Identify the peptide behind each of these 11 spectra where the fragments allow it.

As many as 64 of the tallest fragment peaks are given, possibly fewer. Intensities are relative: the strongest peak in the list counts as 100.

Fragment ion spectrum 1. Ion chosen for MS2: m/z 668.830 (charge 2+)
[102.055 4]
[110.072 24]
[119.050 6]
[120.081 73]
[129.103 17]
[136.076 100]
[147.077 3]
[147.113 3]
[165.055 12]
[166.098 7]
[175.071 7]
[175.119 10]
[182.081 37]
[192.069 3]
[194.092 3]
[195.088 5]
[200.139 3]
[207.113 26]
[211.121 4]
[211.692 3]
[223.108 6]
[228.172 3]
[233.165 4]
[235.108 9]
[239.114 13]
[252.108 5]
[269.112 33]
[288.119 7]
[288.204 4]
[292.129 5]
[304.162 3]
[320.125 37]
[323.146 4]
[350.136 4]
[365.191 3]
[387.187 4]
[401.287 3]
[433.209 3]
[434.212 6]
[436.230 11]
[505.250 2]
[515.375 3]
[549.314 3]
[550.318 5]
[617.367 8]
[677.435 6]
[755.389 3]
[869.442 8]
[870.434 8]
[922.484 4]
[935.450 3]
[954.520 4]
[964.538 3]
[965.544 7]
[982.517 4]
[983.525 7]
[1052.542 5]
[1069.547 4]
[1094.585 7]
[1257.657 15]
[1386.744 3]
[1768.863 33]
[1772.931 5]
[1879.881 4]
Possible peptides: none found

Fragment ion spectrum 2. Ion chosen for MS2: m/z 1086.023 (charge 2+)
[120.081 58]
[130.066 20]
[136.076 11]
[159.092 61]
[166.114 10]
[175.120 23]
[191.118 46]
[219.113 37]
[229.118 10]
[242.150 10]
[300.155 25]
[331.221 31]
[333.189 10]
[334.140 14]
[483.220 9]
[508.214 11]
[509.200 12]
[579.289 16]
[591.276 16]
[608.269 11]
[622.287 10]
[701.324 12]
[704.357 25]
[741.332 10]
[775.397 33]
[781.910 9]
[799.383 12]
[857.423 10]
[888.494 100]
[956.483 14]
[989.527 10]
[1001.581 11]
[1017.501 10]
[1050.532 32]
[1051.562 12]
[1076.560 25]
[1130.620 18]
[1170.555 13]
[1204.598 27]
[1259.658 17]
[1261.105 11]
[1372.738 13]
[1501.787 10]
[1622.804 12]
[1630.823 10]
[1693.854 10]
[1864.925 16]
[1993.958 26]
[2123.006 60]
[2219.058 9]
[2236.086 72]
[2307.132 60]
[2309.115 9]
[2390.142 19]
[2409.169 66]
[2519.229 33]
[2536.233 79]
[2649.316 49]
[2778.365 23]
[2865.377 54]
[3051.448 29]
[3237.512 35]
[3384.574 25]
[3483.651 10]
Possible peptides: unassigned

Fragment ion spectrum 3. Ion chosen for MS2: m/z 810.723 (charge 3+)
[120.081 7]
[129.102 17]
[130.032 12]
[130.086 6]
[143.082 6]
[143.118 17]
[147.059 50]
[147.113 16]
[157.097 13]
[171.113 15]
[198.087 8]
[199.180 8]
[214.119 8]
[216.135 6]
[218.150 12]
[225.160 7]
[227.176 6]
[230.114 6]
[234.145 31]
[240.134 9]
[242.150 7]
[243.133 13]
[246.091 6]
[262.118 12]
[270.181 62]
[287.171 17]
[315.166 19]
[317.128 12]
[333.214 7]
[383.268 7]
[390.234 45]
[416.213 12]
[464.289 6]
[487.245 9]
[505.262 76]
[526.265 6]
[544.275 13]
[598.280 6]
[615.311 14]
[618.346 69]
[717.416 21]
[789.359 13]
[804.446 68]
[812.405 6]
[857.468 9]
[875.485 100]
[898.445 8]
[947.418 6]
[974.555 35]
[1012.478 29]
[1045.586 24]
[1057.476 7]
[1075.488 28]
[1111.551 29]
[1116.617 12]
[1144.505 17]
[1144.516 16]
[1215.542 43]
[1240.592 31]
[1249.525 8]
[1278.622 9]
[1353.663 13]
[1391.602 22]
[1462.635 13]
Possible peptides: not identified

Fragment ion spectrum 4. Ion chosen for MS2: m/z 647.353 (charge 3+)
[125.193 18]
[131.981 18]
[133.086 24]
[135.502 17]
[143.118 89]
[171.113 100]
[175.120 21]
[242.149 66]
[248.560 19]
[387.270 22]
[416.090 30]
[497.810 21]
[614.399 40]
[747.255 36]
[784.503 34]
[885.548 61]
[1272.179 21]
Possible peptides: no reliable match

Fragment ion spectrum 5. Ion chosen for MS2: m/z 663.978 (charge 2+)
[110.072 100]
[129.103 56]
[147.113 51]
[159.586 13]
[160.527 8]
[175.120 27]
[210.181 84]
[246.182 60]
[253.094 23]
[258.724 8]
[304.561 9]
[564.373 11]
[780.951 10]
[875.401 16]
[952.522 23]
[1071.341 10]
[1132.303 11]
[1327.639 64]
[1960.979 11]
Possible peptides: no peptide assigned

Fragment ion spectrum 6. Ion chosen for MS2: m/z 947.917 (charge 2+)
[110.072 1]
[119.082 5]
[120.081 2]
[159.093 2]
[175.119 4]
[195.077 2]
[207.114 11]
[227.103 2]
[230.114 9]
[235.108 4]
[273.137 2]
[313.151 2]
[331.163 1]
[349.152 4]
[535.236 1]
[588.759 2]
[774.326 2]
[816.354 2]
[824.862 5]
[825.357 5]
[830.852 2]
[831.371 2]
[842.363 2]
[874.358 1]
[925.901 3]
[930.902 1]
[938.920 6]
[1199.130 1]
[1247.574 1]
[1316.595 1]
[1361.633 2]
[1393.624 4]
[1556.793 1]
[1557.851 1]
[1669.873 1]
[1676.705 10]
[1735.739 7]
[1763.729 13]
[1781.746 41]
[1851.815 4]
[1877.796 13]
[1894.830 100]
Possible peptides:
1. QEEFNRHM(+15.99)AERM(+15.99)ER, uncertain, 60%
Fragment assignments: 110.07 is Imm-H | 120.08 is Imm-F | 175.12 is y(1) | 230.11 is a(2) | 938.92 is parent-H2O^2 | 1247.57 is y(9) | 1361.63 is y(10) | 1894.83 is parent

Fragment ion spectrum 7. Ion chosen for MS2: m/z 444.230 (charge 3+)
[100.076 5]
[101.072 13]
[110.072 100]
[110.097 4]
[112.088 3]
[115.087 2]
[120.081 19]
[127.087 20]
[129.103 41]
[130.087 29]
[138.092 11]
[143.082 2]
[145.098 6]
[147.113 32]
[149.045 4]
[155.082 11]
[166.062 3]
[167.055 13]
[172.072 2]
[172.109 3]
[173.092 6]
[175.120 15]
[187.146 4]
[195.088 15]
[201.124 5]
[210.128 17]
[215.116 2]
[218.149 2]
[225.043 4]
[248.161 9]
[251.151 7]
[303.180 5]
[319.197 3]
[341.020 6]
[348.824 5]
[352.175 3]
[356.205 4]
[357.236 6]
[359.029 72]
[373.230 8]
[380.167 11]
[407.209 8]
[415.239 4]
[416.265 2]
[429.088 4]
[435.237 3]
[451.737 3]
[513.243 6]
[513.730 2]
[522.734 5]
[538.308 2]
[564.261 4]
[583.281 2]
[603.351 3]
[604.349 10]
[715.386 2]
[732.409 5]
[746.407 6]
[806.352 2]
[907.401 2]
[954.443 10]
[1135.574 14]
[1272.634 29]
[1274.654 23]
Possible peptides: no reliable match

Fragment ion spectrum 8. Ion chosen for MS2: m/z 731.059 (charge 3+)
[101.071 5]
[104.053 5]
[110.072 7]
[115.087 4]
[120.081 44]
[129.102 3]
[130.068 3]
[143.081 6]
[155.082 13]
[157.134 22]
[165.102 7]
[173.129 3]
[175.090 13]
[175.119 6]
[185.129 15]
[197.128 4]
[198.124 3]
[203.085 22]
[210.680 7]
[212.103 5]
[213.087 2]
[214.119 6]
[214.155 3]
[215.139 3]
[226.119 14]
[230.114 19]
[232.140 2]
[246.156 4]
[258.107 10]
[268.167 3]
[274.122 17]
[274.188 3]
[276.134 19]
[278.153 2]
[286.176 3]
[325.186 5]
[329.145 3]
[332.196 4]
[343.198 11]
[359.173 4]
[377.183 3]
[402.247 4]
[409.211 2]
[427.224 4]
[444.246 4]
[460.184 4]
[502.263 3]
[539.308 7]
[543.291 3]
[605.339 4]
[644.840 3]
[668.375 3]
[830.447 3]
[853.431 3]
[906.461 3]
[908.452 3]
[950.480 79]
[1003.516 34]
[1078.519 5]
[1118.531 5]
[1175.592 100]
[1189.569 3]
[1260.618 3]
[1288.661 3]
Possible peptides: no confident match

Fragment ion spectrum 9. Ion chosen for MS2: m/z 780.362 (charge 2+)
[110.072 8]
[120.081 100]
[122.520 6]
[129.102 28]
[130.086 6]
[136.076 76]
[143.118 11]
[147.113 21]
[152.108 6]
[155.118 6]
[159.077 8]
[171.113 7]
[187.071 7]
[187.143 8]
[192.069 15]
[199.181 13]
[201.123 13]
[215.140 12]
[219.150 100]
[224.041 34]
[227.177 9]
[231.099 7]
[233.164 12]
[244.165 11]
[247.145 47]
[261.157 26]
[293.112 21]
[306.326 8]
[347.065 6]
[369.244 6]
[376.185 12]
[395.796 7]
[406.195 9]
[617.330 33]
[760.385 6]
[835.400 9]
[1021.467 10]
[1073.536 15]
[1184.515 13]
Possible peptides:
1. FVEYGESMPEIMK, probable, 90%
Monoisotopic mass: 1558.7048 Da; Intensity explained: 65%; Protein match: Uncharacterized protein YetN (yetN, O06490); Residues: 210-222
Fragment assignments: 120.08 is Imm-F | 129.10 is y(1)-H2O | 130.09 is y(1)-NH3 | 136.08 is Imm-Y | 147.11 is y(1) | 159.08 is GE-CO internal | 187.07 is GE internal | 219.15 is a(2) | 247.15 is b(2) | 293.11 is EY internal | 376.19 is b(3) | 617.33 is y(5) | 835.40 is y(7) | 1021.47 is y(9) | 1184.52 is y(10)

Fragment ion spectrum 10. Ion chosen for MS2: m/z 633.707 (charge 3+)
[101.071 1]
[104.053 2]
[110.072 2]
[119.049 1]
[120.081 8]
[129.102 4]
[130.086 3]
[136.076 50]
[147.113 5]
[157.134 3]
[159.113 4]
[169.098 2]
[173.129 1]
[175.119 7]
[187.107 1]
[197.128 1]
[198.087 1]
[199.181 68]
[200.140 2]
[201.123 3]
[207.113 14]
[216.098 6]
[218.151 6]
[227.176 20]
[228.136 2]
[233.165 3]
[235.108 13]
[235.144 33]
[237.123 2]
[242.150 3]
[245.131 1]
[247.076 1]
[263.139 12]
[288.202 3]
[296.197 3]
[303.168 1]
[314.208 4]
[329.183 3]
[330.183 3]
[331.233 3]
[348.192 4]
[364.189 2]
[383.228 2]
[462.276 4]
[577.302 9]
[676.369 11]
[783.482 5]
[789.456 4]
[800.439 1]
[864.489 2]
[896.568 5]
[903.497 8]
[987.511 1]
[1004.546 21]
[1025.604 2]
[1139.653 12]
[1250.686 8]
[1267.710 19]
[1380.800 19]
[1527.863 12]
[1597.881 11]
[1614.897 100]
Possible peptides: not identified

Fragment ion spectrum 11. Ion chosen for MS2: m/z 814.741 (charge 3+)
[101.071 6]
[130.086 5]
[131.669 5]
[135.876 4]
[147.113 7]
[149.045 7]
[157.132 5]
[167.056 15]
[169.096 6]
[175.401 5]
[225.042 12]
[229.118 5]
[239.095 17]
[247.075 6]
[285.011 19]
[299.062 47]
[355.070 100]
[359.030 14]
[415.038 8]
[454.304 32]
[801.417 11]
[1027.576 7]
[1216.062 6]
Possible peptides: none found

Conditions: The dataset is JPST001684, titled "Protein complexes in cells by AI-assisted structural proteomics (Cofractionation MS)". The sample was sourced from Bacillus subtilis subsp. subtilis str. 168. Digestion enzyme: trypsin. These spectra were measured on Q Exactive.